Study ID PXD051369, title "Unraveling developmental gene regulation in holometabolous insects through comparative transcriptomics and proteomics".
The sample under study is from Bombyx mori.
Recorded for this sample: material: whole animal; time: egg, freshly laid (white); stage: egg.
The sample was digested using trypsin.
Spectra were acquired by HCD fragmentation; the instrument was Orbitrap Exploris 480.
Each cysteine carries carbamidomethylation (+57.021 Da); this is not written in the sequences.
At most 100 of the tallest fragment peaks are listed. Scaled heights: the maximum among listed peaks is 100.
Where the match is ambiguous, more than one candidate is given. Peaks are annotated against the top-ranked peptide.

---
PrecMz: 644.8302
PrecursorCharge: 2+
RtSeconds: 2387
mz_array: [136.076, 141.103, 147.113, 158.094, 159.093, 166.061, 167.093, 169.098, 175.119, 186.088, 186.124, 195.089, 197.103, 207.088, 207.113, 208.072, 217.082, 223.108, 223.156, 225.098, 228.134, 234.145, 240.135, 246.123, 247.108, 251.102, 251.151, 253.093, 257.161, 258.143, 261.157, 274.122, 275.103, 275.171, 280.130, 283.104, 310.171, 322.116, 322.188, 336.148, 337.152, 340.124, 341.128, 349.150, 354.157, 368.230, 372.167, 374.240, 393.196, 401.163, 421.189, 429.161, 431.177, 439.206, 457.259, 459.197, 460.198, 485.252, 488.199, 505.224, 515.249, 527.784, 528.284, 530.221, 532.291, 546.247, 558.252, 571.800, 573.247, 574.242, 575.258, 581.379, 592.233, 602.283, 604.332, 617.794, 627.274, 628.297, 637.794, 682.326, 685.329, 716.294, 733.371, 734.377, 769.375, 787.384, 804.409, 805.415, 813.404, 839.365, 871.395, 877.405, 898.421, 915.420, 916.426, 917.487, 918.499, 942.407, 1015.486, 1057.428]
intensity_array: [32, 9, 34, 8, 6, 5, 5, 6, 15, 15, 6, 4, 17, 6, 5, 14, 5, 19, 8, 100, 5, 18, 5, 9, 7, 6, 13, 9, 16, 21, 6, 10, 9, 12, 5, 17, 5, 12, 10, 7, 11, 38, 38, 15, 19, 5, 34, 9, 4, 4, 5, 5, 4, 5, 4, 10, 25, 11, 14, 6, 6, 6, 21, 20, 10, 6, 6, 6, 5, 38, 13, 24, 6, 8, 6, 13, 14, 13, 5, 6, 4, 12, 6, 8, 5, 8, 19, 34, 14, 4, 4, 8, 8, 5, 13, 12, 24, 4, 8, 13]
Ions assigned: 147.113: y1+; 275.171: y2+; 374.240: y3+; 604.332: y5+; 733.371: y6+; 804.409: y7+; 917.487: y8+; 527.784: y9++; 372.167: b3+; 485.252: b4+; 685.329: b6+; 915.420: b8+; 257.161: y2-H2O+; 258.143: y2-NH3+; 787.384: y7-NH3+; 354.157: b3-H2O+; 207.113: a2+; 457.259: a4+
Putative IDs:
  FSHLAETEVQK (confident, 99%)
Chemical formula: C57H89N15O19; Calculated mass: 1287.6459 Da; Bond coverage: 8 of 10; Source protein: 97 kDa heat shock protein (101745384, A0A8R2C6R9); Position in protein: 740-750; Neutral mass: 1287.646 Da